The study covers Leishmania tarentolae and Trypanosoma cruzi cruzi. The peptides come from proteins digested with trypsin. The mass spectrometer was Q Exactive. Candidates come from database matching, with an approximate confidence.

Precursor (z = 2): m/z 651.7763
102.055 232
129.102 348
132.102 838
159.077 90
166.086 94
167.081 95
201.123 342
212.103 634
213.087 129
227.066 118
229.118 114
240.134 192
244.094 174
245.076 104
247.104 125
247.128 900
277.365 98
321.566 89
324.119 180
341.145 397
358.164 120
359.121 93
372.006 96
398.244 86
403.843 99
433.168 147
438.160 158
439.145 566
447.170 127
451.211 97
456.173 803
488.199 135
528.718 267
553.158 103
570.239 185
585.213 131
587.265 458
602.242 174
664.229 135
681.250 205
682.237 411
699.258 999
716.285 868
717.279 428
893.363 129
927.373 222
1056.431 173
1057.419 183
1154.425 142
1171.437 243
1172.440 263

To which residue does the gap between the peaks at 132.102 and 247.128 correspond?
It works out to 115.026, which fits aspartate (D) (residue mass 115.027).

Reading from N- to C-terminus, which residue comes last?
Leucine or isoleucine, L/I.

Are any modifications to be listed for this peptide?
None.

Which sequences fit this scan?
* KEDDNNPNEDL 0.99

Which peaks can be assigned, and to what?
132.102  y_1
247.128  y_2
587.265  y_5
488.199  b_4
602.242  b_5
716.285  b_6
927.373  b_8
1056.431  b_9
528.718  b_9^2
1171.437  b_10
229.118  y_2-H2O
358.164  y_3-H2O
570.239  y_5-NH3
240.134  b_2-H2O
585.213  b_5-NH3
699.258  b_6-NH3
1154.425  b_10-NH3
212.103  int(NP)
227.066  int(ED-H2O)
244.094  int(NE)
245.076  int(ED)
341.145  int(PNE)
359.121  int(NED)
456.173  int(PNED)
102.055  immonium E
1172.440  b_10 M+1

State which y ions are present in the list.
y1, y2 and y5.

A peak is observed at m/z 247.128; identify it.
The ion y_2 gives the peak at m/z 247.128; it corresponds to the last 2 residues (DL), charge 1+.

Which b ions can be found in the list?
b4, b5, b6, b8, b9 and b10.